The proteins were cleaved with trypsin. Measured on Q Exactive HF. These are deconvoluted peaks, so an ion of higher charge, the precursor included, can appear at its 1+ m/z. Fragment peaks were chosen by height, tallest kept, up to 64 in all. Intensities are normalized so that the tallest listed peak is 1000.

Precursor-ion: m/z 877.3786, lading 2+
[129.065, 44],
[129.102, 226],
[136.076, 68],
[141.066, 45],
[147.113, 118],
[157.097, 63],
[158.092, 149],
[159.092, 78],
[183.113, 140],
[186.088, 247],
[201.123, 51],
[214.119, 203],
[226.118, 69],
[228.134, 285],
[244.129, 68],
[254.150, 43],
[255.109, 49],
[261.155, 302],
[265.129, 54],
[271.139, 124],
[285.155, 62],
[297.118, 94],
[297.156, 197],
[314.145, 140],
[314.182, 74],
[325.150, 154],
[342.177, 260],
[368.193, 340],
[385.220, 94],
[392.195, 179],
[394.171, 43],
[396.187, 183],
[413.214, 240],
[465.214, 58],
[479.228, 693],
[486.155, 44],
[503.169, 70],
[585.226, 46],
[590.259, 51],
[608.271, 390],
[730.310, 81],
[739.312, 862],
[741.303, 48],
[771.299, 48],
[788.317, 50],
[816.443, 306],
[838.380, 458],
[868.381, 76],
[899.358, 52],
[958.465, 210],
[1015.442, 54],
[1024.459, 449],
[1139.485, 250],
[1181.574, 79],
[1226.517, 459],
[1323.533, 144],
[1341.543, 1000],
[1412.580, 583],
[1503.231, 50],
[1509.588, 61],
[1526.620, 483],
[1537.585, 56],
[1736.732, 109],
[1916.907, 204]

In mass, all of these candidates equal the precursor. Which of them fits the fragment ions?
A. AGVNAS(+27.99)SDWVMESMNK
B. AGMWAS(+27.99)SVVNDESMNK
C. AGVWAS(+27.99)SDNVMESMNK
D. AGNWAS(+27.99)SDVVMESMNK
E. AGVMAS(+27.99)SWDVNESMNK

A
Count the b and y ions that match: 18 for A, 6 for B, 11 for C, 10 for D and 8 for E.

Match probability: 90%
Assignments: b2 = 129.065; y1-H2O = 129.102; y1 = 147.113; internal-GV = 157.097; internal-NA-CO = 158.092; imm W = 159.092; internal-NA = 186.088; internal-VN = 214.119; b3 = 228.134; y2-NH3 = 244.129; y2 = 261.155; internal-GVN = 271.139; internal-VNA = 285.155; a4 = 314.182; b4-NH3 = 325.150; b4 = 342.177; a5 = 385.220; y3 = 392.195; b5-NH3 = 396.187; b5 = 413.214; y4 = 479.228; y5-H2O = 590.259; y5 = 608.271; y6 = 739.312; y7 = 838.380; precursor-H2O^2 = 868.381; b9-NH3 = 899.358; b10 = 1015.442; y8 = 1024.459; y9 = 1139.485; y10 = 1226.517; y11-H2O = 1323.533; y11 = 1341.543; y12 = 1412.580; y13-NH3 = 1509.588; y13 = 1526.620